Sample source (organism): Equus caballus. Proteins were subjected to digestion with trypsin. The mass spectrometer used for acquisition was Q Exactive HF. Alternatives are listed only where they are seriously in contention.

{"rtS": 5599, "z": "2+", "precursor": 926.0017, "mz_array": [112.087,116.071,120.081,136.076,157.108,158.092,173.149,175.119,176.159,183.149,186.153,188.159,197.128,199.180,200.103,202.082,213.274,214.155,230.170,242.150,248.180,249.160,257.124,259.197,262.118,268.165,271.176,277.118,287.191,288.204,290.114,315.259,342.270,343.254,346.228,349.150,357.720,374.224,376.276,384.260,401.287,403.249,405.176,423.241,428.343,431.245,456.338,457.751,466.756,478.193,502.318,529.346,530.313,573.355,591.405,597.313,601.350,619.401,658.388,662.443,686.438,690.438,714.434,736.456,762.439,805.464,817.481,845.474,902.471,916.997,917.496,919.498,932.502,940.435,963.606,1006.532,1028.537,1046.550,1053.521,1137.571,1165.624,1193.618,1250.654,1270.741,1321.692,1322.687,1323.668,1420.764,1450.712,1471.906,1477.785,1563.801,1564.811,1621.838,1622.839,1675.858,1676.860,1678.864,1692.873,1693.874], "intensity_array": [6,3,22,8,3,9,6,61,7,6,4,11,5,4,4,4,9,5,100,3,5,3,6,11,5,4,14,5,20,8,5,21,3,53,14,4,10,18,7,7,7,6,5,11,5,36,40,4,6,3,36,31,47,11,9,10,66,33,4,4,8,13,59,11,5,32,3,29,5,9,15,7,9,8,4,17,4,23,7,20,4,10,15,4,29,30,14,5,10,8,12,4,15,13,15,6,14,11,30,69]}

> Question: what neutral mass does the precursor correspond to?
With 1.00728 as the proton mass, (m/z − 1.00728) × 2 = 1849.989 Da.

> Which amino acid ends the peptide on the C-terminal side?
It is arginine (R).

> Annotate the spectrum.
112.087 [imm R-NH3], 120.081 [imm F], 157.108 [y1-H2O], 158.092 [y1-NH3], 175.119 [y1], 202.082 [internal SN], 214.155 [internal QL-CO], 230.170 [cleaved tag], 242.150 [internal QL], 259.197 [a1], 262.118 [internal NF], 271.176 [y2-NH3], 277.118 [internal FE], 287.191 [b1], 288.204 [y2], 346.228 [a2], 349.150 [internal SNF], 374.224 [b2], 384.260 [y3-NH3], 401.287 [y3], 403.249 [a3], 405.176 [internal FEQ], 431.245 [b3], 478.193 [internal SNFE], 502.318 [a4], 529.346 [y4], 530.313 [b4], 573.355 [a5], 601.350 [b5], 658.388 [y5], 686.438 [a6], 714.434 [b6], 817.481 [a7], 845.474 [b7], 902.471 [y7-NH3], 916.997 [prec-H2O++], 917.496 [prec-NH3++], 919.498 [y7], 932.502 [b8], 1006.532 [y8], 1028.537 [b9-H2O], 1046.550 [b9], 1137.571 [y9], 1165.624 [a10], 1193.618 [b10], 1250.654 [y10], 1321.692 [y11], 1322.687 [y11 13C], 1323.668 [y11 13C2], 1420.764 [y12], 1450.712 [b12], 1477.785 [y13], 1563.801 [b13], 1564.811 [y14]

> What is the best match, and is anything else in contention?
[+229.1629]-GSGVALMSNFEQLLR, probability 99%

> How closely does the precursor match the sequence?
The deviation from the calculated m/z of 926.0034 is -1.9 ppm.

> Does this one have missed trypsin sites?
None present.

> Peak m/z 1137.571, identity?
That's y9 at m/z 1137.571, in other words the last 9 residues (MSNFEQLLR), charge 1+.

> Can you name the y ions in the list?
y1, y2, y3, y4, y5, y7, y8, y9, y10, y11, y12, y13 and y14.